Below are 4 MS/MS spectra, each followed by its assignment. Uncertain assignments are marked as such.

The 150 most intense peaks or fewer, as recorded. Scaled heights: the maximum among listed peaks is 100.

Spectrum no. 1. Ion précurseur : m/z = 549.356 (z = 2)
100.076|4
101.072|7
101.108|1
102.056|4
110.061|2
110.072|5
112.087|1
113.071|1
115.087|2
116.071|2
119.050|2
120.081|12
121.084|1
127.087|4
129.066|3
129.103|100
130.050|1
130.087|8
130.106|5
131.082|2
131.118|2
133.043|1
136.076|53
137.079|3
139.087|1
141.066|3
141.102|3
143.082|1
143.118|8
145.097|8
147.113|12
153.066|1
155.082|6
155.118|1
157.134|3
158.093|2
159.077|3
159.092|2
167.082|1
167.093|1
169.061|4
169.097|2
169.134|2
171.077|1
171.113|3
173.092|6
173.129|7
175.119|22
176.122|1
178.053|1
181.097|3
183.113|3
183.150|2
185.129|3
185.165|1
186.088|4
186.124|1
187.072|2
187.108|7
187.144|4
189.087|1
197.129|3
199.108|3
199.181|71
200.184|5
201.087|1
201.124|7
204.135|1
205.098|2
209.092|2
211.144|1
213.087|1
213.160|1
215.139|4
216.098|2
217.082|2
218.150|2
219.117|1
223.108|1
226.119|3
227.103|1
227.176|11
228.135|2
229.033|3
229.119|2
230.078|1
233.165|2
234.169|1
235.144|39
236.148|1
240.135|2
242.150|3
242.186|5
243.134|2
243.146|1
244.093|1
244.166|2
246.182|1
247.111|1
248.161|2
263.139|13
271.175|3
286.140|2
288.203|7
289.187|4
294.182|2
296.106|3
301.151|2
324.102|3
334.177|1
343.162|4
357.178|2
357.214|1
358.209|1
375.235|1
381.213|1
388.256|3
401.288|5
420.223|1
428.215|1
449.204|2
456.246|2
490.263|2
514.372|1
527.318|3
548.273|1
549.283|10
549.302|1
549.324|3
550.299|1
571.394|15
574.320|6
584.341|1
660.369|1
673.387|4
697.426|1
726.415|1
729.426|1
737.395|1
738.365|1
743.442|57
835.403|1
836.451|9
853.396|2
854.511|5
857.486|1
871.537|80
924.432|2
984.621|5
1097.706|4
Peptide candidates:
1. LIKD(+57.02)GLIIR (moderate)
Precursor neutral mass: 1096.697 Da
Peak annotations: y7 871.537, a2 199.181, y6 743.442, y1 175.119, y5 571.394, b2 227.176, y2 288.203, y8 984.621, y7-NH3 854.511, a2 isotope 200.184, y3 401.288, precursor 1097.706, int(D(+57.02)GL) 343.162, b4 527.318, y2-NH3 271.175, int(D(+57.02)GLI) 456.246, y1-NH3 158.093, imm R-NH3 112.087, y6-NH3 726.415, y4 514.372, y1 isotope 176.122, b6 697.426, b5 584.341, imm K 101.108

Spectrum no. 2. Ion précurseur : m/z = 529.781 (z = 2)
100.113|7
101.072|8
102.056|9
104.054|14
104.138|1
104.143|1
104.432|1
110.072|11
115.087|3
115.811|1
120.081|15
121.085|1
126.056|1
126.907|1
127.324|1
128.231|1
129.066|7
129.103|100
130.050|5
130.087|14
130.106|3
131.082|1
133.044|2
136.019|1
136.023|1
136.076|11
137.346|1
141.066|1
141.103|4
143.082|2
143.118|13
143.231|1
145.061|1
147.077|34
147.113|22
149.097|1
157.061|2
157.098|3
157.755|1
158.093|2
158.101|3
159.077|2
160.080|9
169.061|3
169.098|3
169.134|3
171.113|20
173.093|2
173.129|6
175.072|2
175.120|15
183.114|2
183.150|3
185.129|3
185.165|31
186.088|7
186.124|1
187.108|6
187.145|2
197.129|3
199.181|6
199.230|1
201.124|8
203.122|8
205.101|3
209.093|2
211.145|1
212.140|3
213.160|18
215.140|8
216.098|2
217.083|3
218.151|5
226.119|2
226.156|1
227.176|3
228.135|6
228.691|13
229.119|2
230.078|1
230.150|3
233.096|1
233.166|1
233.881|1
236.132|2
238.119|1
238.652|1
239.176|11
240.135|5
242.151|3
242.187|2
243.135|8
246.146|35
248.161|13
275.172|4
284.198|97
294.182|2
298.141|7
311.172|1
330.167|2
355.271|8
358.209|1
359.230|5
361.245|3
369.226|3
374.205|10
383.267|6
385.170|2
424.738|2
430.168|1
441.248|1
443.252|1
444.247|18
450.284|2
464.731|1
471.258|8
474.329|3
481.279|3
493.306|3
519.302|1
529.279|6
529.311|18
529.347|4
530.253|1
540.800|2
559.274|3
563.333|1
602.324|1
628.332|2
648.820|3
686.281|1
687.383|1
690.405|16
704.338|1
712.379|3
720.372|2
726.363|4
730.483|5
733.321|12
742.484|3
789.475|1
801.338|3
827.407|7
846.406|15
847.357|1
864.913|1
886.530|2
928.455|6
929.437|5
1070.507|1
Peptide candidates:
1. VLLC(+71.04)DPEAK (strong)
Mods: propionamide on C4
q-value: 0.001
Protein's organism: Mus musculus
Precursor neutral mass: 1057.547 Da
Peak annotations: y1-H2O 129.103, a2 185.165, y1 147.113, y4 444.247, b2 213.160, y7 846.406, y1-NH3 130.087, y6 733.321, imm E 102.056, y2-NH3 201.124, y2 218.151, y1-H2O isotope 130.106, b6 712.379, y5 559.274, y3-NH3 330.167

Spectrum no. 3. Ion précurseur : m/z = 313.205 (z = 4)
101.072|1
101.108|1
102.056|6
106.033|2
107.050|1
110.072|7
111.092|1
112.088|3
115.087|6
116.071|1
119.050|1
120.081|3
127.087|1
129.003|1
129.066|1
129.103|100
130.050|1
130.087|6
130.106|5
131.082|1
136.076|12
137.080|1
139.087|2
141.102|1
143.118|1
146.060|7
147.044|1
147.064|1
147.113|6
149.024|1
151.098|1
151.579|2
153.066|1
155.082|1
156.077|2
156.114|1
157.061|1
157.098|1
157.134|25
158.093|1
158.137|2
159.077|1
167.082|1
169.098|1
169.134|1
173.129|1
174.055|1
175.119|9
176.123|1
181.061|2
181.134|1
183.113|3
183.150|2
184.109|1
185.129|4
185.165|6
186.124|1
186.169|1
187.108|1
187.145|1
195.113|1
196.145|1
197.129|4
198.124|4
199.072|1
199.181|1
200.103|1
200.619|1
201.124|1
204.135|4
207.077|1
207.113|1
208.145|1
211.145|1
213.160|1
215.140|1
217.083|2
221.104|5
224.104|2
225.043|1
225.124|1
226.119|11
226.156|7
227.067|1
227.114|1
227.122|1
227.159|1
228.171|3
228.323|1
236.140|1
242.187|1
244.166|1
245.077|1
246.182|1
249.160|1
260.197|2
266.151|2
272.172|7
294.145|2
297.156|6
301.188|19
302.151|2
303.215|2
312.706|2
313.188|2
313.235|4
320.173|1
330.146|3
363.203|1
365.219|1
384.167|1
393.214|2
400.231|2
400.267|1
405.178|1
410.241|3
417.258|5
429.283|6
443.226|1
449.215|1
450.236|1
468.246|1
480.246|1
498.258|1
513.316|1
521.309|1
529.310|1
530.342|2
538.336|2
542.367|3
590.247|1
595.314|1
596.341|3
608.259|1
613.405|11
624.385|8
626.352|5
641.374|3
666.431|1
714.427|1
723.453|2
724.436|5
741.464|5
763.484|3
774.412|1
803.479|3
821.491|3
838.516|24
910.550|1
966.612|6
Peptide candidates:
1. ALVKPQAIK(+57.02)PK (weak)
2. ALVKPQAIKPK(+57.02) (very weak)
Positional isomers that this scan does not fully resolve.
Precursor neutral mass: 1248.791 Da
Peak annotations (best match): y1-H2O 129.103, a2 157.134, y7 838.516, y5 613.405, y2-H2O 226.156, int(PQA) 297.156, y1 147.113, y1-NH3 130.087, y3 429.283, y8 966.612, y6 741.464, y6-NH3 724.436, y1-H2O isotope 130.106, b2 185.129, y4 542.367, int(PQAI) 410.241, y7-NH3 821.491, int(QAI) 313.188, a2 isotope 158.137, y2 244.166, imm K 101.108, imm Q 101.072

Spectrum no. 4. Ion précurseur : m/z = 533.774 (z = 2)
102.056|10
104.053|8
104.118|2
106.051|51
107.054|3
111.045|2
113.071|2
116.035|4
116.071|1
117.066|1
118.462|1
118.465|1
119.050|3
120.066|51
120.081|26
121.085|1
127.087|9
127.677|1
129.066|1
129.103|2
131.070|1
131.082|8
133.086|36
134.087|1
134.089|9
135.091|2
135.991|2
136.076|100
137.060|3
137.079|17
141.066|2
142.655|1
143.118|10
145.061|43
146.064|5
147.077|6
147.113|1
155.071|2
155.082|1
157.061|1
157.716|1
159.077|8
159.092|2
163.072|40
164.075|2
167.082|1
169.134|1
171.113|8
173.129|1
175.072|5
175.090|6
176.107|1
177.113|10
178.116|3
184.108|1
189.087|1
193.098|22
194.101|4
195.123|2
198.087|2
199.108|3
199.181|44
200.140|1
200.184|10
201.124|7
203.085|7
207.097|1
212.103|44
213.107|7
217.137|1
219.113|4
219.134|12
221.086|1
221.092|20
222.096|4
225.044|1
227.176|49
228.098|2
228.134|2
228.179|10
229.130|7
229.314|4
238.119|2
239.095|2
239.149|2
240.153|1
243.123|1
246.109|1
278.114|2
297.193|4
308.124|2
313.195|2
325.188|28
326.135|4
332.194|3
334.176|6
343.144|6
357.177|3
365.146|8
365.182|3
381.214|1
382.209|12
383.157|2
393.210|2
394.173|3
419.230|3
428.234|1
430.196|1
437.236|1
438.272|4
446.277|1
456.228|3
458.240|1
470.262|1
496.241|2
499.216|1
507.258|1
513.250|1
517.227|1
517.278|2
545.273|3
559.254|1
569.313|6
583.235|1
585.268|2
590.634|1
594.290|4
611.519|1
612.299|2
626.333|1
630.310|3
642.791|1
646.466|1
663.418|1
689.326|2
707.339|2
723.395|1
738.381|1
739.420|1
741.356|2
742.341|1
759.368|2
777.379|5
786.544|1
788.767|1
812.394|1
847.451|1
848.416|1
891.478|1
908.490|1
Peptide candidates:
1. SSGPTSLFAVT (very strong)
Mods: none
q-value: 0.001
Protein's organism: Mus musculus
Precursor neutral mass: 1065.533 Da
Peak annotations: y1 120.066, imm F 120.081, y2 219.134, y1-H2O 102.056, y2-H2O 201.124, a2 147.077, b8 777.379, b2 175.072, b7 630.310, y4-H2O 419.230, b7-H2O 612.299, b8-H2O 759.368, y4 437.236, b5 430.196, b2-H2O 157.061, b9 848.416, imm F isotope 121.085, b6 517.227, b6-H2O 499.216

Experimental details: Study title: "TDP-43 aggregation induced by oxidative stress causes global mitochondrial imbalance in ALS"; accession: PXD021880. organism=Mus musculus. Cleaved with trypsin. Acquisition instrument: Q Exactive HF. Where isotope peaks gave a fragment's charge, it was converted to its singly charged m/z.